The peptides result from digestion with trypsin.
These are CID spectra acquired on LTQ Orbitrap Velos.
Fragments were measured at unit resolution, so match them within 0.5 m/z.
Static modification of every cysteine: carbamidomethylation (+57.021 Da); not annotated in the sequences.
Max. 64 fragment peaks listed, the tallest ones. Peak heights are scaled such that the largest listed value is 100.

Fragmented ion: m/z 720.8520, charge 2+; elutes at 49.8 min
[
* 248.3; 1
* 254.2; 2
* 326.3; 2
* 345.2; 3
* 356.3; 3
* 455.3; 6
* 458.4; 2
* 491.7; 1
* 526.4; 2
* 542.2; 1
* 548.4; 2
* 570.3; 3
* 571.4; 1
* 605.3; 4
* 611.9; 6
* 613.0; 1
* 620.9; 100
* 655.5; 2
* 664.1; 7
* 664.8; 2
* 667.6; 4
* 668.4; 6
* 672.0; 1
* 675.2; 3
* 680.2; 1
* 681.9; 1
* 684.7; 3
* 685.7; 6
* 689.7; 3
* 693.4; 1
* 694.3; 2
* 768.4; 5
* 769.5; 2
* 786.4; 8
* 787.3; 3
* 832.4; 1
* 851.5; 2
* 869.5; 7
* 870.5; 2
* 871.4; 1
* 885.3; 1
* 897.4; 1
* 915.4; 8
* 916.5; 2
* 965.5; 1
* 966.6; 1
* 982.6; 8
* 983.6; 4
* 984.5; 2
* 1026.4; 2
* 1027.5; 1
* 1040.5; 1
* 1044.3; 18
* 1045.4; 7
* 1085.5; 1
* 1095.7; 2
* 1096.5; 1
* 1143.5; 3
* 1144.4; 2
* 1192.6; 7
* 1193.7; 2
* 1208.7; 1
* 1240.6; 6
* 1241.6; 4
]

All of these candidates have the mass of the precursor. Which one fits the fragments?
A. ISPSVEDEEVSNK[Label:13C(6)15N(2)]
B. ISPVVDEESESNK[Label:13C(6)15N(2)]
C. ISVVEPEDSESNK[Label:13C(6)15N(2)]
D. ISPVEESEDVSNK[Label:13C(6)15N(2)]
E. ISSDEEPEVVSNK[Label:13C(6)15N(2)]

D fits best.

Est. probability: 0.99
Interpreted peaks: y11^2 = 620.9, y9 = 1044.3, y7 = 786.4, y8 = 915.4, y9 isotope = 1045.4, y4 = 455.3, y11 = 1240.6, y7-H2O = 768.4, y11 isotope = 1241.6, y10 = 1143.5, y5 = 570.3, y7 isotope = 787.3, y3 = 356.3, y8 isotope = 916.5, y7-H2O isotope = 769.5, y10 isotope = 1144.4, b10 = 1085.5, y5 isotope = 571.4